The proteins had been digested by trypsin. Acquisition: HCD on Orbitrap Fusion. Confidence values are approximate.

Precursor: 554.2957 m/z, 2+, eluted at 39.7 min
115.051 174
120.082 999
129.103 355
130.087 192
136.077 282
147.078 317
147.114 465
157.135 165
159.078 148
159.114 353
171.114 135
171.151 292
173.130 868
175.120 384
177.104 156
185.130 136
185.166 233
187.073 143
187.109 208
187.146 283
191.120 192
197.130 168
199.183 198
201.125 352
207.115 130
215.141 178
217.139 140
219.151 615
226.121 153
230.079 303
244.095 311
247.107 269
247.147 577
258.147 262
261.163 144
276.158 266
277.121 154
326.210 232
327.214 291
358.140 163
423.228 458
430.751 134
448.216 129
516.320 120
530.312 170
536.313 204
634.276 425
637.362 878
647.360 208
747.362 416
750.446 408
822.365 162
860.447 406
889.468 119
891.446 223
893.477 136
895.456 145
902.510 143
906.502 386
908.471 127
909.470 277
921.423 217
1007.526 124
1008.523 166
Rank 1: GGDQITIFEK [99%]
Modified residues: none
Chemical formula: C49H78N12O17
Error: +14.5 ppm
Share of listed intensity explained: 30%
Bond coverage: 8 of 9
Precursor neutral mass: 1106.577 Da
Order taken from the database: none
Explained peaks: 115.051 -> b2 | 120.082 -> F immonium | 129.103 -> y1-H2O | 130.087 -> y1-NH3 | 147.114 -> y1 | 230.079 -> b3 | 258.147 -> y2-H2O | 276.158 -> y2 | 358.140 -> b4 | 423.228 -> y3 | 430.751 -> y7-H2O²⁺ | 536.313 -> y4 | 637.362 -> y5 | 750.446 -> y6